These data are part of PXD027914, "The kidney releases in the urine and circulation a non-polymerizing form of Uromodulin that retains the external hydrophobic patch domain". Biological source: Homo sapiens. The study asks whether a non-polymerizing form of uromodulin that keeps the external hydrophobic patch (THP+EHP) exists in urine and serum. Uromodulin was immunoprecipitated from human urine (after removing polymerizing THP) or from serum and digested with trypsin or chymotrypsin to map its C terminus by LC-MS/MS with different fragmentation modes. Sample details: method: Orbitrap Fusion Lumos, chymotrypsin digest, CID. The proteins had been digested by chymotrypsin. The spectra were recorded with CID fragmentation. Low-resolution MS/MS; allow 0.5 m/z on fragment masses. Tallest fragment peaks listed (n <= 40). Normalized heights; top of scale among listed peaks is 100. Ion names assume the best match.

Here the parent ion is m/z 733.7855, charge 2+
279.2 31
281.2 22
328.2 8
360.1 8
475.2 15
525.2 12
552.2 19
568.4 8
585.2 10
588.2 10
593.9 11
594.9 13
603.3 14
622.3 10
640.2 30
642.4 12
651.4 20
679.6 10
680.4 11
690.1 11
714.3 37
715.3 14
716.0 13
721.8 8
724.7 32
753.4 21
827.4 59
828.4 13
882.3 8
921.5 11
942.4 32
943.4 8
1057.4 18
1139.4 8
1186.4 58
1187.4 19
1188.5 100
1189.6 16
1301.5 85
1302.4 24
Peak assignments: y2+ +DF 281.2; y4+ +DE 525.2; y5+ +D 640.2; y6+ +L 753.4; y7+ +E 882.3; y9+ +PC[Carbamidomethyl] 1139.4; b3+ +TPE 328.2; b5+ +PC[Carbamidomethyl] 585.2; b6+ +E 714.3; b7+ +L 827.4; b8+ +D 942.4; b9+ +D 1057.4; b10+ +E 1186.4; b11+ +D 1301.5; y5-H2O+ 622.3; p-H2O++ 724.7; b6+ 13C 715.3; b7+ 13C 828.4; b8+ 13C 943.4; b10+ 13C 1187.4; b11+ 13C 1302.4
Possible peptides:
* TPEPC[Carbamidomethyl]ELDDEDF (secure)
Mods: carbamidomethylation on C5; Chemical formula: C61H87N13O27S; Monoisotopic mass: 1465.5555 Da; Error: +0.6 ppm; Cleavages seen: 8 of 11; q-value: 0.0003; From protein: Monocyte differentiation antigen CD14 (CD14, P08571); Protein's organism: Homo sapiens